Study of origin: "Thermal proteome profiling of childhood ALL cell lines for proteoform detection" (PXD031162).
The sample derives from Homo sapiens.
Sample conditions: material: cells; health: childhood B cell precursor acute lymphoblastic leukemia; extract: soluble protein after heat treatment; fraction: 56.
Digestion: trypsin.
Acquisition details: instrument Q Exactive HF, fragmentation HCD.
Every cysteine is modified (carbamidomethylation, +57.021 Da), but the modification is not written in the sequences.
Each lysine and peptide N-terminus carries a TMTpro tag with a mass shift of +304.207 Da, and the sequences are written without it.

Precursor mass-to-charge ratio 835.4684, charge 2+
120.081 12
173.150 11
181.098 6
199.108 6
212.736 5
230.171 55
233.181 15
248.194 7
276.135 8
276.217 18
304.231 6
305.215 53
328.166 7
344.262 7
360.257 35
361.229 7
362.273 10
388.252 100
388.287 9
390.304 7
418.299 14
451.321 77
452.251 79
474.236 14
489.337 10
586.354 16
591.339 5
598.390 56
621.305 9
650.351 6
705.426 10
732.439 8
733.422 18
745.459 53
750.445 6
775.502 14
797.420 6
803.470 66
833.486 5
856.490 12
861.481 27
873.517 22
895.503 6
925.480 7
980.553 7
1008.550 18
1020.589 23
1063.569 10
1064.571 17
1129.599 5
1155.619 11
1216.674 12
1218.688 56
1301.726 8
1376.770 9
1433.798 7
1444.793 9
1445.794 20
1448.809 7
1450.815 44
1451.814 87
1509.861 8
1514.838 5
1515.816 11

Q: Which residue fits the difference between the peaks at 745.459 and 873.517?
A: The residue matching the gap of 128.058 is glutamine (Q), residue mass 128.059.

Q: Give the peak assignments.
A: immonium F (120.08) | tag ion (305.22) | y1 (451.32) | b1 (452.25) | internal-PTFQ (474.24) | b3-CH4SO (586.35) | y2 (598.39) | internal-PTFQF (621.31) | b3 (650.35) | b4-CH4SO (733.42) | y3 (745.46) | b4 (797.42) | precursor-CH4SO++ (803.47) | y4-NH3 (856.49) | b5-CH4SO (861.48) | y4 (873.52) | b5 (925.48) | b6-CH4SO (1008.55) | y5 (1020.59) | b7-CH4SO (1155.62) | y7 (1218.69)

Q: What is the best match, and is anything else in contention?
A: {"M[Oxidation]PTFQFFK": 0.99}

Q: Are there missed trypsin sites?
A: Zero.

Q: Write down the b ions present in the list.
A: b1, b3, b4 and b5.

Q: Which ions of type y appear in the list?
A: y1, y2, y3, y4, y5 and y7.